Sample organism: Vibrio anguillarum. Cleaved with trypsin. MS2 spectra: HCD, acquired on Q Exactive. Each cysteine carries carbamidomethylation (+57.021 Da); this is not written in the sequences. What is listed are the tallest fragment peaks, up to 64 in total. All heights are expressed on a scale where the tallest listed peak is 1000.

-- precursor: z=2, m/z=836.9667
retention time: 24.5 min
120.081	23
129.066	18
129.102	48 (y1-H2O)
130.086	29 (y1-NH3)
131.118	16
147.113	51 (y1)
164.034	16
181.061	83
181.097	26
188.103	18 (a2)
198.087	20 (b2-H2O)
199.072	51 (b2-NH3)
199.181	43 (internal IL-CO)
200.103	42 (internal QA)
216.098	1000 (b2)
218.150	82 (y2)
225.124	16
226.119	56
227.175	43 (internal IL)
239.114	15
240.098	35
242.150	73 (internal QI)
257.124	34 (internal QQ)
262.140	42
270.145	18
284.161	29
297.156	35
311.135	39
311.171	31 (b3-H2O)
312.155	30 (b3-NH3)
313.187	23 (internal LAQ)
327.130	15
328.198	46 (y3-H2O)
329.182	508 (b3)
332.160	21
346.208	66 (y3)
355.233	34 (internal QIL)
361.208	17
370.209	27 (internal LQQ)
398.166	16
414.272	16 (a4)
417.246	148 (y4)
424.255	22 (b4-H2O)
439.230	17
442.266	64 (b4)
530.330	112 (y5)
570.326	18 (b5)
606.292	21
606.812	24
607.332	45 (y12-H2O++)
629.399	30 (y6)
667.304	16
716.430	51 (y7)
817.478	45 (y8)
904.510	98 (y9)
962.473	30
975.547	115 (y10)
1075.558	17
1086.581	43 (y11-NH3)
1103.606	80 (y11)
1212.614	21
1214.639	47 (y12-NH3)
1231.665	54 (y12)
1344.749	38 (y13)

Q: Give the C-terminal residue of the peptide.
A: Lysine, i.e. K.

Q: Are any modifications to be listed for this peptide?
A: No, none to report.

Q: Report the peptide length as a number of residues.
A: The peptide is 16 residues long.

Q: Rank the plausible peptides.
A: SQILQQASTSVLAQAK, confident, 99%

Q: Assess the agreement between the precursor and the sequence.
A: Theoretical m/z 836.9651; mass error +2.0 ppm.

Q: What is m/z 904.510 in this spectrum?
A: It is y9 at m/z 904.510: the last 9 residues (STSVLAQAK), charge 1+.

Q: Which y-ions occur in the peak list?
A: y1, y2, y3, y4, y5, y6, y7, y8, y9, y10, y11, y12 and y13.

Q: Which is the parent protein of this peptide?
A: Flagellin B (flaB, Q56572), residues 350 to 365 (other genes whose proteins hold it: 1).